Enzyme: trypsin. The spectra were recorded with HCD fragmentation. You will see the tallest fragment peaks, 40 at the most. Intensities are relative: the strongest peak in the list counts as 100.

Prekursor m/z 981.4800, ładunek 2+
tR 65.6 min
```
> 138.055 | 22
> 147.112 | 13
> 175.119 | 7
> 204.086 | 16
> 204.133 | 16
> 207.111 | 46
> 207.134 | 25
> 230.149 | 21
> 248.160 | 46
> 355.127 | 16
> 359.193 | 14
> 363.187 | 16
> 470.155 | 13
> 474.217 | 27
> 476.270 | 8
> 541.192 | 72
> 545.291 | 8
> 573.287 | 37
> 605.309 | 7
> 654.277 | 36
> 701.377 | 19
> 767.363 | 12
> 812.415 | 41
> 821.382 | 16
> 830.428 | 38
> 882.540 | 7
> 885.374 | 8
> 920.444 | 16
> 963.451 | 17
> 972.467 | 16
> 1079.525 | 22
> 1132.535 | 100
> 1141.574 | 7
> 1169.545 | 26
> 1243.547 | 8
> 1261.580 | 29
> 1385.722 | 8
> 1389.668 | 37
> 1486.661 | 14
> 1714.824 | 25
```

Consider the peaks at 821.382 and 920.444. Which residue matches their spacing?
The gap amounts to 99.062; the matching residue is valine (V) at residue mass 99.068.

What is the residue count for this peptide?
The peptide has 17 residues.

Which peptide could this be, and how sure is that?
1. TKEDVKEPDVSEELDTK (99%)

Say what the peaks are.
{"y(1)": 147.112, "b(2)": 230.149, "y(2)": 248.160, "b(3)": 359.193, "y(3)": 363.187, "b(4)": 474.217, "y(4)": 476.270, "a(5)": 545.291, "b(5)": 573.287, "y(5)": 605.309, "b(6)": 701.377, "b(7)-18": 812.415, "y(7)": 821.382, "b(7)": 830.428, "y(8)": 920.444, "precursor-18^2": 972.467, "y(10)": 1132.535, "b(10)": 1141.574, "y(11)-18": 1243.547, "y(11)": 1261.580, "y(12)": 1389.668, "b(13)": 1486.661, "b(15)": 1714.824}

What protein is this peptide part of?
Protein mono-ADP-ribosyltransferase PARP14 (PARP14, Q460N5), residues 111 to 127.

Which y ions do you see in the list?
y1, y2, y3, y4, y5, y7, y8, y10, y11 and y12.

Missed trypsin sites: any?
2 found, after K2 and K6.